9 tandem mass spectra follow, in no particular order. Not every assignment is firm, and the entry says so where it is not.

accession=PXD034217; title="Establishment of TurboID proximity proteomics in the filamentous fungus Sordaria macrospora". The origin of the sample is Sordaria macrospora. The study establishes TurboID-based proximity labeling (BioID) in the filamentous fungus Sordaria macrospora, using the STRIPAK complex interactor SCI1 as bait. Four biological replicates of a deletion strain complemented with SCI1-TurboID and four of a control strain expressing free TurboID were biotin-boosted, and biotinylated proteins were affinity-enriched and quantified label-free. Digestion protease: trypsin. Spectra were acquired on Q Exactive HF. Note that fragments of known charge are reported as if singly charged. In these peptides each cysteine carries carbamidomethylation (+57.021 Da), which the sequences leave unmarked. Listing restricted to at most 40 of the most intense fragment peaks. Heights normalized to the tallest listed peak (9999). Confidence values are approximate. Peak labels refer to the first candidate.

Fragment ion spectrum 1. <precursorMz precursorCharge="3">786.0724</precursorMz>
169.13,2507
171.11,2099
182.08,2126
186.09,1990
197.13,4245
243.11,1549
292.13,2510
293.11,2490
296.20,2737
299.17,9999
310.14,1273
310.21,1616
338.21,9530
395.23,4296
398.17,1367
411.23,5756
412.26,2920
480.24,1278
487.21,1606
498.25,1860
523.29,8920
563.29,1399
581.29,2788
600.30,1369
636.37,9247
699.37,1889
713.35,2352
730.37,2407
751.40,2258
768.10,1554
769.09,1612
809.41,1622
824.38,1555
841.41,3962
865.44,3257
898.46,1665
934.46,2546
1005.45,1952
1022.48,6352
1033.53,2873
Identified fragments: none made
Match: no peptide assigned
Observed mass: 2355.195 Da

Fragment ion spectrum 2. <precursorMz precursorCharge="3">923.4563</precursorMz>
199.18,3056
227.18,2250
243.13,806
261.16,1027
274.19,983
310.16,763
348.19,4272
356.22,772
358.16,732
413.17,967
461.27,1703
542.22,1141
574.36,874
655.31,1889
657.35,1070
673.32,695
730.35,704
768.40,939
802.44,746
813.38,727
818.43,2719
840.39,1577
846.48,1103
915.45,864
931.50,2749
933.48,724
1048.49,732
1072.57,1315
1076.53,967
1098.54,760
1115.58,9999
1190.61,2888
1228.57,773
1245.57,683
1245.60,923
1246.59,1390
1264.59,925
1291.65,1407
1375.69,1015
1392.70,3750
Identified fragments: none made
Match: no confident match
Observed mass: 2767.347 Da

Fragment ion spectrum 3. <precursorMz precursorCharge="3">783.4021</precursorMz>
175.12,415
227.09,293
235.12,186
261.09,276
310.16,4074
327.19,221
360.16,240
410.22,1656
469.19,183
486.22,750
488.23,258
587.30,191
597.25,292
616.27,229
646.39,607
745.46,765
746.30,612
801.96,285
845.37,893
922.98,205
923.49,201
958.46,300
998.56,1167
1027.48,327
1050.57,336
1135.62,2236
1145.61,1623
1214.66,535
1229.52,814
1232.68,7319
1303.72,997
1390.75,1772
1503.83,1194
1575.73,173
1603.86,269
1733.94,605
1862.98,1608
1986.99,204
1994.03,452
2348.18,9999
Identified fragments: none made
Match: none found
Observed mass: 2347.184 Da

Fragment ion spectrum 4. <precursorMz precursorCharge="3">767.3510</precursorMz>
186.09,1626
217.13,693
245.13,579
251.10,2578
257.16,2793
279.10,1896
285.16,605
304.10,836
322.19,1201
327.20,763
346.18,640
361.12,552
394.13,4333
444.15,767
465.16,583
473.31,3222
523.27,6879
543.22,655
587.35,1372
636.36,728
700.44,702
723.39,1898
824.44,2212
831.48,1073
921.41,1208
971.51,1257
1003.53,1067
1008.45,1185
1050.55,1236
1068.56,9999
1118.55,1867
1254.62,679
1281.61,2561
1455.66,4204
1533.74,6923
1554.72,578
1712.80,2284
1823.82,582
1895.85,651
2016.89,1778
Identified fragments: none made
Match: unassigned
Observed mass: 2299.031 Da

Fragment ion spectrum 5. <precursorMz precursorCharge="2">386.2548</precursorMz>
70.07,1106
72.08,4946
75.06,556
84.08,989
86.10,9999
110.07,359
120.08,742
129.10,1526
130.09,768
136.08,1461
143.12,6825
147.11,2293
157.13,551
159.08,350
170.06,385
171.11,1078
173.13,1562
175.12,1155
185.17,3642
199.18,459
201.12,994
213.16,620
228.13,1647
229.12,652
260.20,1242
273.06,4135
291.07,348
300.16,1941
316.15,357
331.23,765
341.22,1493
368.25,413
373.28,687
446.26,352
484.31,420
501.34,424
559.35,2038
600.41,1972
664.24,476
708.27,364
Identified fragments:
immonium V: 72.08
immonium K-NH3: 84.08
immonium L/I: 86.10
y1-H2O: 129.10
y1-NH3: 130.09
y1: 147.11
a2: 185.17
int DL-CO: 201.12
b2: 213.16
int DL: 229.12
y2: 260.20
int DLA: 300.16
y3: 331.23
y5: 559.35
Match: LVDLALK (tentative)
Observed mass: 770.495 Da

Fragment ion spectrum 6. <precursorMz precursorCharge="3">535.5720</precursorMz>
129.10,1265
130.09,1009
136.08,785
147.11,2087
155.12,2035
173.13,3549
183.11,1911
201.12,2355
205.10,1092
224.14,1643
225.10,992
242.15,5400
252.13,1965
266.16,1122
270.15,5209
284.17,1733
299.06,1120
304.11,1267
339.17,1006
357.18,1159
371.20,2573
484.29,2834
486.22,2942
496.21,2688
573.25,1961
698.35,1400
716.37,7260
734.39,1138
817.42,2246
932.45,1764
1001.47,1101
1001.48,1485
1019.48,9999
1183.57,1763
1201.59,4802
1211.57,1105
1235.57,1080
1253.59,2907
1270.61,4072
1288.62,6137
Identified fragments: none made
Match: no reliable match
Observed mass: 1603.694 Da

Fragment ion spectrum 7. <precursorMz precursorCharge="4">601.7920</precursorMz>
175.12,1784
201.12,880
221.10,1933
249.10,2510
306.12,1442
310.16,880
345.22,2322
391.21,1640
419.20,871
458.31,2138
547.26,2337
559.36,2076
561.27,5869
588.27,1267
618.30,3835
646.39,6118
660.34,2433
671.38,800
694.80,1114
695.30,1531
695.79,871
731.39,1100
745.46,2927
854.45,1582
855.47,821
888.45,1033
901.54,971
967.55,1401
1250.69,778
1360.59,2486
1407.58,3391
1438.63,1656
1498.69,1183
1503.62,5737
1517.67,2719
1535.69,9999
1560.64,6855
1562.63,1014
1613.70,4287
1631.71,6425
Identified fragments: none made
Match: no confident match
Observed mass: 2403.139 Da

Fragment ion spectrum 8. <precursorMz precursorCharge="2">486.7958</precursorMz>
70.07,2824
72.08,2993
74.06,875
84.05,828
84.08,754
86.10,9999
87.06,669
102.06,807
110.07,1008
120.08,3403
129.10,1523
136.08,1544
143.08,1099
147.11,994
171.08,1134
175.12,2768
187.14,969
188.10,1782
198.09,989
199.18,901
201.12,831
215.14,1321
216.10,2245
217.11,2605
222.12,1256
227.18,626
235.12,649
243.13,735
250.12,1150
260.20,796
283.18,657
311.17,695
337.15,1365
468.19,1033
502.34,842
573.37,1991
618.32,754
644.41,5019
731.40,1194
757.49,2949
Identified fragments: none made
Match: no reliable match
Observed mass: 971.577 Da

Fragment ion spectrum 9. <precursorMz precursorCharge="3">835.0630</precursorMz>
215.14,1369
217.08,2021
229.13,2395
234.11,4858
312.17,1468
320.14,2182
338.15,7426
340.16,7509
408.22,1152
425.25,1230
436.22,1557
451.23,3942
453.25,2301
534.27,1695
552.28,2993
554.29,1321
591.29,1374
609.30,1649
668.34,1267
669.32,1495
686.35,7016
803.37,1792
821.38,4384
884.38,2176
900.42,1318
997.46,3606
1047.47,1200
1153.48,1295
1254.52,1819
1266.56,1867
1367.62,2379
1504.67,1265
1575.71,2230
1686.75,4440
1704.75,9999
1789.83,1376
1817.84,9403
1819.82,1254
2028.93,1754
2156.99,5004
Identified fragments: none made
Match: none found
Observed mass: 2502.167 Da